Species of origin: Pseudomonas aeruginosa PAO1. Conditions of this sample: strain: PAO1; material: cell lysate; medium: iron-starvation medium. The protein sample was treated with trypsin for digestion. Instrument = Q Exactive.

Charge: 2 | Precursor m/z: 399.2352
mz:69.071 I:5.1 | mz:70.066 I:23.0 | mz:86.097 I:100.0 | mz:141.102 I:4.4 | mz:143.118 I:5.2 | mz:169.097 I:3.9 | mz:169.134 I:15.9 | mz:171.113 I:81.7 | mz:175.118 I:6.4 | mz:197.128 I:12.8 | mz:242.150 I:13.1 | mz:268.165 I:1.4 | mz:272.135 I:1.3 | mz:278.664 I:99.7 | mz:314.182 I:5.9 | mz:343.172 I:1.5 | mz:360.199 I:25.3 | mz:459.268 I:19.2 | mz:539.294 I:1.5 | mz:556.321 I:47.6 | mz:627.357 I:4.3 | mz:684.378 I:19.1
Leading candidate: IGAPVANR (0.99)
Modifications: none | Molecular formula: C34H60N12O10 | Theoretical neutral mass: 796.4555 Da | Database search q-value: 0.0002 | Protein's organism: Pseudomonas aeruginosa | Order not shown by the fragments: A6-N7
Peak assignments: 70.066 is imm. P; 86.097 is imm. L/I; 141.102 is internal-AP-CO; 143.118 is a2; 169.097 is internal-AP; 169.134 is internal-PV-CO; 171.113 is b2; 175.118 is y1; 197.128 is internal-PV; 242.150 is b3; 268.165 is internal-APV; 272.135 is y2-NH3; 278.664 is y5^2; 314.182 is y6^2; 343.172 is y3-NH3; 360.199 is y3; 459.268 is y4; 539.294 is y5-NH3; 556.321 is y5; 627.357 is y6; 684.378 is y7